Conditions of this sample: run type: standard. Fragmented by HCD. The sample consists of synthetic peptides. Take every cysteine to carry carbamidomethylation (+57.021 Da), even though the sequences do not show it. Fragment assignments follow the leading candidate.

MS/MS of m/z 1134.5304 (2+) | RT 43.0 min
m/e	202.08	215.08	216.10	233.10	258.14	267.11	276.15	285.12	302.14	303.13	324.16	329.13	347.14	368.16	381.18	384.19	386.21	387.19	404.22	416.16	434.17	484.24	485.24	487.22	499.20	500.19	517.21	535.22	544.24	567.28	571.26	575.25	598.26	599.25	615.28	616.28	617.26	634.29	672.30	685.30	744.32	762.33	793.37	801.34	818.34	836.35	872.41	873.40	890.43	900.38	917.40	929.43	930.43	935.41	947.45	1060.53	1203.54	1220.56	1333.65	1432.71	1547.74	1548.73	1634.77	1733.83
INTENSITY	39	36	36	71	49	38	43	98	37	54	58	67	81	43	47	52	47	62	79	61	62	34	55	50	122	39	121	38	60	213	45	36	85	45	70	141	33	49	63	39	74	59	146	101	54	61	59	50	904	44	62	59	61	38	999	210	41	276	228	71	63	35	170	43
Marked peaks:
276.15 → y2+
404.22 → y3+
567.28 → y4+
793.37 → y6+
890.43 → y7+
947.45 → y8+
1060.53 → y9+
1220.56 → y10+
1333.65 → y11+
1432.71 → y12+
1547.74 → y13+
1634.77 → y14+
1733.83 → y15+
233.10 → b2+
347.14 → b3+
434.17 → b4+
535.22 → b5+
634.29 → b6+
836.35 → b8+
935.41 → b9+
258.14 → y2-H2O+
387.19 → y3-NH3+
872.41 → y7-H2O+
873.40 → y7-NH3+
929.43 → y8-H2O+
930.43 → y8-NH3+
1203.54 → y10-NH3+
215.08 → b2-H2O+
329.13 → b3-H2O+
416.16 → b4-H2O+
517.21 → b5-H2O+
616.28 → b6-H2O+
617.26 → b6-NH3+
818.34 → b8-H2O+
917.40 → b9-H2O+
202.08 → int(NS)
216.10 → int(TN)
285.12 → int(TNS-H2O)
302.14 → int(VSD)
303.13 → int(TNS)
324.16 → int(PPE)
381.18 → int(GPPE)
487.22 → int(PPEY)
615.28 → int(PPEYQ)
744.32 → int(PPEYQE)
Candidate: MTNSTVSDVLCIGPPEYQEK 0.99
PTMs: only the fixed ones
Elemental formula: C96H154N24O35S2
Theoretical neutral mass: 2267.0450 Da
Neutral mass: 2267.046 Da
Order taken from the database: M1-T2, P15-E16, E19-K20